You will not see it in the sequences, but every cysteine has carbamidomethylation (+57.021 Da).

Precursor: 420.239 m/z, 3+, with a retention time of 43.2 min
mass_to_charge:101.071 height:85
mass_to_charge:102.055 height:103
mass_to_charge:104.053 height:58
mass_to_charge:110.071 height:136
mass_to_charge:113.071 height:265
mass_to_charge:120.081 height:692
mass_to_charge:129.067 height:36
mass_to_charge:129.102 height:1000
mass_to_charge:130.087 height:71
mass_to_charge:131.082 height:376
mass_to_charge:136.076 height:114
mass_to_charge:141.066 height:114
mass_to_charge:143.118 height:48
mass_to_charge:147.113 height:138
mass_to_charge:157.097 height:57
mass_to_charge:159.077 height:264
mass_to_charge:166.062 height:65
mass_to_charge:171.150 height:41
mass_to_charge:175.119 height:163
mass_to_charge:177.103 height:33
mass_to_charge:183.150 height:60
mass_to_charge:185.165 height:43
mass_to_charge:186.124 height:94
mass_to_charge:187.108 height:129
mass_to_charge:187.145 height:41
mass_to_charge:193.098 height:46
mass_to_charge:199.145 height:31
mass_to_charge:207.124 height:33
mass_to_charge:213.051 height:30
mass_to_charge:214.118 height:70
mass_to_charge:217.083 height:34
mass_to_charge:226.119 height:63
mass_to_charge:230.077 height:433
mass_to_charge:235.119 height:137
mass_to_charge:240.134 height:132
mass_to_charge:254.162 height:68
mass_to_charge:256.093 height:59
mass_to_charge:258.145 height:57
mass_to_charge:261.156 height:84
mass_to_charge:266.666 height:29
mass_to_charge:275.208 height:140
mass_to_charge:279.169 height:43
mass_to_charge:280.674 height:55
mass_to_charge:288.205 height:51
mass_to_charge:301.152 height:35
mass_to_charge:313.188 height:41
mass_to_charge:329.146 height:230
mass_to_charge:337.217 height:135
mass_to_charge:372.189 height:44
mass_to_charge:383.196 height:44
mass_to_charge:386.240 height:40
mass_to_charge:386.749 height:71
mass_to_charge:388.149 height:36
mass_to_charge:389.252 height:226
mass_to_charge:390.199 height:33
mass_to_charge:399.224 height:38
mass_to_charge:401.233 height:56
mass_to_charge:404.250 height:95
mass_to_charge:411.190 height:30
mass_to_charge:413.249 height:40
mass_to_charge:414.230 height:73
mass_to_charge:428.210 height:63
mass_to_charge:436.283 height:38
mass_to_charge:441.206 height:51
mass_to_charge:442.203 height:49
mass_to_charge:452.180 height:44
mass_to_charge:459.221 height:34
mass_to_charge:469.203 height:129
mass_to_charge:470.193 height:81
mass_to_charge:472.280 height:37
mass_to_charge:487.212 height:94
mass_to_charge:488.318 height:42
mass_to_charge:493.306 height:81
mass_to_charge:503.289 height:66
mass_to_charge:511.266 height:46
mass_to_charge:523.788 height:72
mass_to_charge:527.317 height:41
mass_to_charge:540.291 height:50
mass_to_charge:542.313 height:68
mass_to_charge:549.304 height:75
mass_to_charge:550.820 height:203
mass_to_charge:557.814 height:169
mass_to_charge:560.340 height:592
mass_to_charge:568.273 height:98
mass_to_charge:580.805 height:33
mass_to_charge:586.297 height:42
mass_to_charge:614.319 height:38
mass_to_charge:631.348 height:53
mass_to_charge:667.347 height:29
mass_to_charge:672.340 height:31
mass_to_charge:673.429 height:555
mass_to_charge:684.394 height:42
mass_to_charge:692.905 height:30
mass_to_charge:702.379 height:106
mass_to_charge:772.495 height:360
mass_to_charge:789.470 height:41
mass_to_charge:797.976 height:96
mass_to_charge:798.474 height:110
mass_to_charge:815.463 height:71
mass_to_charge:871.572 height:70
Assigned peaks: y1+ +K (147.113); y2+ +K (275.208); y3+ +E (404.250); y5+ +GV (560.340); y5++ (280.674); y6+ +L (673.429); y6++ (337.217); y7+ +V (772.495); y7++ (386.749); y8++ +V (436.283); y9++ +N (493.306); y10++ +D (550.820); y11+++ +T (401.233); b2+ +GT (159.077); b4+ +DN (388.149); b5+ +V (487.212); y1-H2O+ (129.102); y1-NH3+ (130.087); y3-H2O+ (386.240); b2-H2O+ (141.066); b3-H2O+ (256.093); b5-H2O+ (469.203); b5-NH3+ (470.193); b6-H2O+ (568.273); a2+ (131.082); a5+ (459.221); prec-H2O+++ (414.230); int. NVV (313.188); int. DNV (329.146); int. LGVE (399.224); E immonium (102.055)
Candidates: {"GTDNVVLGVEKK": 0.99}
Calculated monoisotopic mass: 1257.6929 Da
Matched intensity: 49%
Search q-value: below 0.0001
Neutral mass: 1257.695 Da

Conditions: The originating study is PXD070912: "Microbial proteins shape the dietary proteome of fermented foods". Experimental condition: material: tempeh; extract: SDS lysate, S-Trap tryptic peptides. Enzyme used for proteolysis: trypsin. Fragmentation by HCD; spectra measured on Orbitrap Exploris 480.